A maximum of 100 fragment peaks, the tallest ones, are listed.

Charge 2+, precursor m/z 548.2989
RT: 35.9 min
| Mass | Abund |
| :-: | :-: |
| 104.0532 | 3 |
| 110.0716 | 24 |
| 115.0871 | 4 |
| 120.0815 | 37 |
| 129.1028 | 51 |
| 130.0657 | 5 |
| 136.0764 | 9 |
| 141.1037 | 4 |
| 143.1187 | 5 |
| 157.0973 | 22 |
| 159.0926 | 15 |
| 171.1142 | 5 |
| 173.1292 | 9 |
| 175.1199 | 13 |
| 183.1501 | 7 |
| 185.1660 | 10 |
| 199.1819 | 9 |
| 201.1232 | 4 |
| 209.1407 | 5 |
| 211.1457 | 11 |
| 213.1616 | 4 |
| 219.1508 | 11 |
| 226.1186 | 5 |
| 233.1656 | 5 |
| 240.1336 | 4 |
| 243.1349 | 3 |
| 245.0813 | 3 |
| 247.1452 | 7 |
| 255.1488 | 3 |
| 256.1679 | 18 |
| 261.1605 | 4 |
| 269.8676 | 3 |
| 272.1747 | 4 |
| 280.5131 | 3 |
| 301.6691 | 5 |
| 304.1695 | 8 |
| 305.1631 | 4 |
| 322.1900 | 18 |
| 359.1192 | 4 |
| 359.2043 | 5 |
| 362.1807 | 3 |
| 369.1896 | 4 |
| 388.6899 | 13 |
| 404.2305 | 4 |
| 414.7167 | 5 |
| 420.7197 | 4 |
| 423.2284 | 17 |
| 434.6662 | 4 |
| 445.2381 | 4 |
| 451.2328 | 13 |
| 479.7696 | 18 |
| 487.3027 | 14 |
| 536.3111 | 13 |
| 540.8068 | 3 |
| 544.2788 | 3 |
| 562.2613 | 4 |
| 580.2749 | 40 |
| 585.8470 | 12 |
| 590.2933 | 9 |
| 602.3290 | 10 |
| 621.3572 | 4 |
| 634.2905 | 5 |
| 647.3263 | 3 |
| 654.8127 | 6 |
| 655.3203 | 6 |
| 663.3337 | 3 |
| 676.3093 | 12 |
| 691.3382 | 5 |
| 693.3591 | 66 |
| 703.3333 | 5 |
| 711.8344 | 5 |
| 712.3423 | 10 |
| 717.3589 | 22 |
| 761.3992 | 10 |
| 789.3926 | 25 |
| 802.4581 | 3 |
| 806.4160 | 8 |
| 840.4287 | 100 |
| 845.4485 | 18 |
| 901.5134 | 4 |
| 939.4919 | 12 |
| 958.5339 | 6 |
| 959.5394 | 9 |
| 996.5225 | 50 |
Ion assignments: 120.0815 = imm F, 129.1028 = a2, 157.0973 = b2, 175.1199 = y1, 219.1508 = internal-VF-CO, 233.1656 = internal-FL-CO, 243.1349 = internal-LE, 247.1452 = internal-VF, 256.1679 = b3, 261.1605 = internal-FL, 304.1695 = internal-GVF, 305.1631 = y2-NH3, 322.1900 = y2, 420.7197 = y6(2+), 451.2328 = y3, 562.2613 = y4-H2O, 580.2749 = y4, 693.3591 = y5, 840.4287 = y6, 939.4919 = y7, 996.5225 = y8
Putative peptide: VGVFLEEFR
Confidence: 0.99
Mods: none
Theoretical neutral mass: 1094.5760 Da
Backbone bonds with an ion: 8 of 8
Observed mass: 1094.583 Da
Order not fixed by the main ion series: none
Further peaks fit a co-eluting peptide: RPDGSYIKFDENAAVIIKDDKSPR (5+), giving 272.1747 = y2, 359.2043 = y3, 369.1896 = b3, 487.3027 = y4, 602.3290 = y5, 676.3093 = b6, 717.3589 = y6, 789.3926 = b7, 845.4485 = y7, 958.5339 = y8

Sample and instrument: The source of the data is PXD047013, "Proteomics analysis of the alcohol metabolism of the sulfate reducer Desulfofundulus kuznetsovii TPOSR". The sample analysed here came from Desulfofundulus sp. TPOSR. Experimental condition: strain: TPOSR (DSM 110707); genome: GCF_011393055.1; material: cells; treatment: lactate (20 mM) as electron donor; time: mid-exponential phase. Digestion enzyme: trypsin. MS2 spectra: HCD, acquired on Orbitrap Exploris 480.